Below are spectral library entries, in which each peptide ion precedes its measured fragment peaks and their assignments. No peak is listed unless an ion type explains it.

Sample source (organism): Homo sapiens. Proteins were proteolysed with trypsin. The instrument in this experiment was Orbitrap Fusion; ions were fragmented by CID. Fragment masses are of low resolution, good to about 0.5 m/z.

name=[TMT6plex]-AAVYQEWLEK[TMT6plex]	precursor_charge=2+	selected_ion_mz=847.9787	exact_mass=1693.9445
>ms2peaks
- 891.6 -> I=353 <b6>
- 874.4 -> I=419 <b6-NH3>
- 863.5 -> I=319 <a6>
- 839.8 -> I=683 <precursor-NH3++>
- 839.1 -> I=491 <precursor-H2O++>
- 804.3 -> I=999 <y4>
- 762.4 -> I=472 <b5>
- 634.5 -> I=517 <b4>
- 618.4 -> I=476 <y3>
- 505.3 -> I=497 <y2>
- 472.4 -> I=317 <b3 isotope>
- 471.3 -> I=794 <b3>
- 376.4 -> I=956 <y1>
- 372.3 -> I=755 <b2>
- 301.3 -> I=373 <b1>
Assignment confidence: firm, 99%

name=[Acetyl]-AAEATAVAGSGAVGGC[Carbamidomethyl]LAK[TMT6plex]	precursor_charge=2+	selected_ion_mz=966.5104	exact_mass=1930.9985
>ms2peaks
- 1556.9 -> I=136 <b18>
- 1276.4 -> I=126 <y12>
- 1259.4 -> I=71 <y12-NH3>
- 1212.3 -> I=53 <b15>
- 1205.4 -> I=195 <y11>
- 1188.4 -> I=70 <y11-NH3>
- 1155.2 -> I=178 <b14>
- 1148.3 -> I=77 <y10>
- 1098.2 -> I=500 <b13>
- 1061.3 -> I=156 <y9>
- 1004.4 -> I=103 <y8>
- 999.2 -> I=297 <b12>
- 933.3 -> I=278 <y7>
- 910.1 -> I=173 <y18++>
- 871.2 -> I=145 <b10>
- 834.4 -> I=999 <y6>
- 784.3 -> I=164 <b9>
- 778.4 -> I=303 <y5 isotope>
- 777.4 -> I=596 <y5>
- 727.3 -> I=252 <b8>
- 721.4 -> I=77 <y4 isotope>
- 720.4 -> I=141 <y4>
- 657.3 -> I=201 <b7 isotope>
- 656.3 -> I=398 <b7>
- 560.5 -> I=102 <y3>
- 558.3 -> I=55 <b6 isotope>
- 557.3 -> I=159 <b6>
- 540.2 -> I=85 <b6-H2O isotope>
- 539.3 -> I=232 <b6-H2O>
- 468.2 -> I=103 <b5-H2O>
- 447.4 -> I=149 <y2>
- 377.3 -> I=93 <y1 isotope>
- 376.3 -> I=384 <y1>
Assignment confidence: firm, 99%

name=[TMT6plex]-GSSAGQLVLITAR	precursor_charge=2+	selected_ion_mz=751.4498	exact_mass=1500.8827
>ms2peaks
- 1155.4 -> I=226 <b10>
- 1128.8 -> I=288 <y11>
- 1042.7 -> I=724 <b9>
- 930.3 -> I=188 <b8 isotope>
- 929.3 -> I=666 <b8>
- 830.3 -> I=524 <b7>
- 785.3 -> I=223 <y7>
- 742.6 -> I=999 <precursor-H2O++>
- 717.3 -> I=614 <b6>
- 672.3 -> I=229 <y6>
- 573.4 -> I=187 <y5>
- 532.3 -> I=216 <b4>
Assignment confidence: firm, 99%

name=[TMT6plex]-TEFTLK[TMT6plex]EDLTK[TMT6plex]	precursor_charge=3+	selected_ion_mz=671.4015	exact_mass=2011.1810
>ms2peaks
- 834.3 -> I=146 <y5>
- 821.4 -> I=187 <b5>
- 819.1 -> I=179 <b10++>
- 776.9 -> I=353 <y9++>
- 711.7 -> I=741 <b8++>
- 705.4 -> I=117 <y4>
- 665.6 -> I=150 <precursor-H2O+++>
- 654.4 -> I=455 <b7++>
- 653.4 -> I=399 <y7++>
- 596.3 -> I=149 <y6++>
- 590.3 -> I=999 <y3 or b6++>
- 588.4 -> I=114 <y6-NH3++>
- 477.3 -> I=161 <y2>
- 377.3 -> I=112 <y1 isotope>
- 376.4 -> I=472 <y1>
Assignment confidence: firm, 99%

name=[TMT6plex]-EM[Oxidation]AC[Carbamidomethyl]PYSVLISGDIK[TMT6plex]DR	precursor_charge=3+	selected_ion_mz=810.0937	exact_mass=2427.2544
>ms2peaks
- 1133.4 -> I=28 <y8 isotope>
- 1132.4 -> I=33 <y8>
- 1128.1 -> I=377 <b16++>
- 1020.4 -> I=41 <y7 isotope>
- 1019.3 -> I=60 <y7>
- 932.4 -> I=28 <y6>
- 788.9 -> I=999 <y12-H2O++>
- 760.7 -> I=100 <y4>
- 381.2 -> I=123 <y4++>
Assignment confidence: firm, 99%